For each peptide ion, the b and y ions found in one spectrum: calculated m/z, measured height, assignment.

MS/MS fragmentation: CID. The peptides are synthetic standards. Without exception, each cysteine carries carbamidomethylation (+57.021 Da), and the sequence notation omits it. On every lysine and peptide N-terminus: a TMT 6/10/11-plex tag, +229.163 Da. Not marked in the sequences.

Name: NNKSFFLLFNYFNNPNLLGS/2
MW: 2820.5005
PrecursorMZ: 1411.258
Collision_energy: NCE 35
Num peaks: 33
458.256 2 b2
503.282 2 y5
600.335 9 y6
714.378 4 y7
815.514 5 b3
842.485 5 b10 2+
902.546 4 b4
924.016 4 b11 2+
975.489 7 y9
997.551 9 b12 2+
1049.614 12 b5
1054.572 20 b13 2+
1111.594 62 b14 2+
1138.553 15 y10
1160.120 14 b15 2+
1182.633 3 y18 2+
1196.683 18 b6
1217.141 30 b16 2+
1239.655 5 y19 2+
1252.596 12 y11
1273.683 86 b17 2+
1309.767 29 b7
1330.225 100 b18 2+
1358.736 45 b19 2+
1422.851 21 b8
1512.748 6 y13
1569.919 33 b9
1625.832 4 y14
1683.962 18 b10
1772.901 2 y15
1847.026 19 b11
1919.969 2 y16
1994.094 13 b12

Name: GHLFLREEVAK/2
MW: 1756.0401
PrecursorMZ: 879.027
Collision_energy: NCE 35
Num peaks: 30
287.192 11 b1
376.276 79 y1
399.247 5 b5 2+
402.737 3 y5 2+
424.251 47 b2
447.313 57 y2
477.298 4 b6 2+
537.335 51 b3
541.819 8 b7 2+
546.381 77 y3
606.340 32 b8 2+
610.864 11 y8 2+
655.875 21 b9 2+
667.406 18 y9 2+
675.424 50 y4
684.403 46 b4
691.393 25 b10 2+
735.935 39 y10 2+
797.487 33 b5
804.466 42 y5
953.588 29 b6
960.568 30 y6
1073.652 41 y7
1082.631 47 b7
1211.673 100 b8
1220.720 52 y8
1310.742 35 b9
1333.804 35 y9
1381.779 85 b10
1470.863 8 y10

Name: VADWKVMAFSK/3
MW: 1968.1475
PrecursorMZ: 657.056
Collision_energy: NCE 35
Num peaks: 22
329.239 9 b1
376.276 7 y1
400.276 4 b2
456.265 1 y6 2+
463.308 7 y2
515.303 48 b3
529.824 20 b5 2+
579.358 25 b6 2+
610.376 11 y3
634.894 11 y7 2+
644.878 18 b7 2+
680.397 17 b8 2+
681.413 17 y4
701.382 1 b4
727.933 100 y8 2+
753.931 8 b9 2+
785.447 6 y9 2+
797.447 5 b10 2+
812.454 12 y5
820.965 22 y10 2+
911.522 6 y6
1157.708 2 b6

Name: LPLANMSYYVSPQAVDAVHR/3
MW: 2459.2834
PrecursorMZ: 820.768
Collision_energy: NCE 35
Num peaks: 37
299.159 2 y5 2+
312.178 5 y2
343.254 7 b1
384.212 2 y7 2+
411.246 3 y3
440.307 2 b2
448.241 1 y8 2+
482.283 16 y4
496.767 34 y9 2+
540.283 28 y10 2+
553.391 12 b3
589.817 7 y11 2+
597.310 17 y5
624.428 11 b4
671.349 9 y12 2+
696.379 17 y6
738.471 21 b5
752.881 11 y13 2+
767.416 24 y7
796.397 7 y14 2+
861.917 1 y15 2+
869.512 11 b6
895.474 6 y8
918.939 1 y16 2+
956.544 18 b7
992.527 100 y9
1059.526 8 y19 2+
1079.559 71 y10
1119.607 43 b8
1143.593 13 b19 2+
1178.628 22 y11
1282.670 17 b9
1341.691 7 y12
1381.739 21 b10
1468.771 16 b11
1504.754 1 y13
1591.786 1 y14

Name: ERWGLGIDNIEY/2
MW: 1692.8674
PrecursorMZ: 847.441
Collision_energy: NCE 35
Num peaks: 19
359.213 2 b1
464.764 2 b6 2+
515.314 3 b2
521.306 3 b7 2+
578.819 100 b8 2+
635.841 43 b9 2+
692.383 24 b10 2+
701.393 2 b3
756.904 73 b11 2+
758.415 17 b4
766.362 18 y6
823.383 1 y7
871.499 5 b5
928.520 2 b6
1041.604 3 b7
1156.631 7 b8
1270.674 3 b9
1335.669 2 y11
1383.758 2 b10